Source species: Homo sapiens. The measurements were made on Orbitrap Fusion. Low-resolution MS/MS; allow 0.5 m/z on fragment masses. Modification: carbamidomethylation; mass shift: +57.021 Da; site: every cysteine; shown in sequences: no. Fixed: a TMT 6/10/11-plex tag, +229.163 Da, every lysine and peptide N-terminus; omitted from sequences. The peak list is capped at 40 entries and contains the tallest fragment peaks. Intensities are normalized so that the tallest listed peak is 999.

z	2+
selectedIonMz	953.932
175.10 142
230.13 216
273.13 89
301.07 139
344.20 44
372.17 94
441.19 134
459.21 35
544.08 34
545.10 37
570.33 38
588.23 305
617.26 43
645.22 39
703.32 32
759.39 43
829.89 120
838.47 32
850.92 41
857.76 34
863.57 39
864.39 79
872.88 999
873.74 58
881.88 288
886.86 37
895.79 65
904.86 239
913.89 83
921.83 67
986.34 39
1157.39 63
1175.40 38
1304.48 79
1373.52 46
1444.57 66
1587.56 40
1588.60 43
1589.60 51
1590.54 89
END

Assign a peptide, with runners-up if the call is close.
#1 AAS(ph)GFNAM(ox)EDAQTLR (0.98)

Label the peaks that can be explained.
- y5, 588.23
- p-H3PO4++, 904.86
- y1, 175.10
- b1, 301.07
- b3-H3PO4, 441.19
- b2, 372.17
- a1, 273.13
- y14-NH3, 1589.60
- b11-NH3, 1373.52
- a2, 344.20
- y14-H2O, 1588.60
- b6-H3PO4, 759.39
- b5-H3PO4, 645.22
- y5-H2O, 570.33
- y6, 703.32

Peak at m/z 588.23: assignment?
m/z 588.23 corresponds to y5, i.e. the last 5 residues (AQTLR), charge 1+.

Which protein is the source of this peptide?
Annexin A4 (ANXA4, P09525), residues 10 to 24.